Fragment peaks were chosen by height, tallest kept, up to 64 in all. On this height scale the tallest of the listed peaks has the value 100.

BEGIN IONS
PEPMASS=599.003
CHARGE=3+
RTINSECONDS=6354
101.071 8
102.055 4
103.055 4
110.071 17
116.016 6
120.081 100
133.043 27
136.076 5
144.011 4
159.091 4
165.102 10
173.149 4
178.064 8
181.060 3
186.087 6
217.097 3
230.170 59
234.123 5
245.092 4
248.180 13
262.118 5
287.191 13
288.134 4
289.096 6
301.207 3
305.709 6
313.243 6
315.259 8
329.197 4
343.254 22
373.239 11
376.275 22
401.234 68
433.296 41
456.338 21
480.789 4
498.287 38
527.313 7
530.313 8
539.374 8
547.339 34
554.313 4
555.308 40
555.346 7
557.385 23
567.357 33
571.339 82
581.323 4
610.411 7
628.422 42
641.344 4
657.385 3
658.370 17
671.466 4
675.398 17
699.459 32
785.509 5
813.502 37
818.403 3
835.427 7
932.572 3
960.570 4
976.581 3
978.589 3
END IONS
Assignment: (+229.16)-LITAANFC(+57.02)QNGK(+229.16)
ID confidence: 99%
Mods: a TMT 6/10/11-plex tag on the N-terminus, carbamidomethylation on C8 and a TMT 6/10/11-plex tag on K12
Chemical formula: C73[13C]8H133N19[15N]2O22S
Bonds covered: 11 of 11
From protein: WD repeat-containing protein 44 (Wdr44, Q6NVE8)
Taxon: Mus musculus
Residues the ladder does not order: none
Fragment matches:
  120.081 imm(F)
  230.170 tag ion
  628.422 b4
  433.296 y2
  813.502 b6
  547.339 y3
  699.459 b5
  133.043 imm(C(cam))
  557.385 b3
  343.254 b1
  376.275 y1
  456.338 b2
  658.370 y4-NH3
  675.398 y4
  530.313 y3-NH3
  101.071 imm(Q)
  539.374 b3-H2O
  315.259 a1
  835.427 y5
  610.411 b4-H2O
  289.096 int(C(+57.02)Q)
  186.087 int(AN)
  785.509 a6
  234.123 int(NF-CO)
  262.118 int(NF)
  960.570 b7
  671.466 a5
  818.403 y5-NH3
  932.572 a7
  657.385 y4-H2O

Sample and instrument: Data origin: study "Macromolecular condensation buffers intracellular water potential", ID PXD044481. The sample analysed here came from Mus musculus. The sample: material: primary lung fibroblasts; tmt channels: control, hypoosmotic, hyperosmotic, low temperature, high temperature (duplicates) mixed in one run. The peptides come from proteins digested with trypsin. Instrument: Q Exactive; fragmentation: HCD.